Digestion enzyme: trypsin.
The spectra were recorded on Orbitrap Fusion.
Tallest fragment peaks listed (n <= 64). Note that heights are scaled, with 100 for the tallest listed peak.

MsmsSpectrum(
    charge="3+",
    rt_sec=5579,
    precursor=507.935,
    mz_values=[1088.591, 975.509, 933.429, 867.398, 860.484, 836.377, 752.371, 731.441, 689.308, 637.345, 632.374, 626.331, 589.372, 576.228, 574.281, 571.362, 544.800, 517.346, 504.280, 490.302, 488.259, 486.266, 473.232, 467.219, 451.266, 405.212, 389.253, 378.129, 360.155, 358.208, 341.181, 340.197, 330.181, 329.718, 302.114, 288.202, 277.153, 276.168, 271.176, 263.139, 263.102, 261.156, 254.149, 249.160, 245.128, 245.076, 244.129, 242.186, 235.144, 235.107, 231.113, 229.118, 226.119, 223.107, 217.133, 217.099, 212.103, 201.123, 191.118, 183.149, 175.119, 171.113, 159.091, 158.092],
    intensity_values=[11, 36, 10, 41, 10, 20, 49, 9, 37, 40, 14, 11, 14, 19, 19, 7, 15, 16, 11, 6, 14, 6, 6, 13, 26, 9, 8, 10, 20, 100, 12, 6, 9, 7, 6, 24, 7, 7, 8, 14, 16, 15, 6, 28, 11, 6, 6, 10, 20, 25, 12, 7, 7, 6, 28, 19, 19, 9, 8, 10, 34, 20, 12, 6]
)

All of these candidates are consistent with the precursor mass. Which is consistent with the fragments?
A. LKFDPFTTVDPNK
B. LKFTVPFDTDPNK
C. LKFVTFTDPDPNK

Answer: B
The number of matched b and y ions is 6 for A, 12 for B and 8 for C.

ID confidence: confident, 99%
Marked peaks: {"358.21": "y3", "689.31": "y6", "360.16": "internal PFD", "836.38": "y7", "574.28": "y5", "576.23": "internal PFDTD", "261.16": "y2", "589.37": "b5", "467.22": "y8 2+", "341.18": "y3-NH3", "933.43": "y8", "242.19": "b2", "389.25": "b3", "571.36": "b5-H2O", "340.20": "y3-H2O", "473.23": "y4", "244.13": "y2-NH3", "490.30": "b4"}
Probably mixed in: GIVYIDEVDKITR, 3+, precursor 507.62. Ions: b2 171.11, y1 175.12, y2 276.17, y4 517.35, y5 632.37, y6 731.44, y7 860.48, y8 975.51, y9 1088.59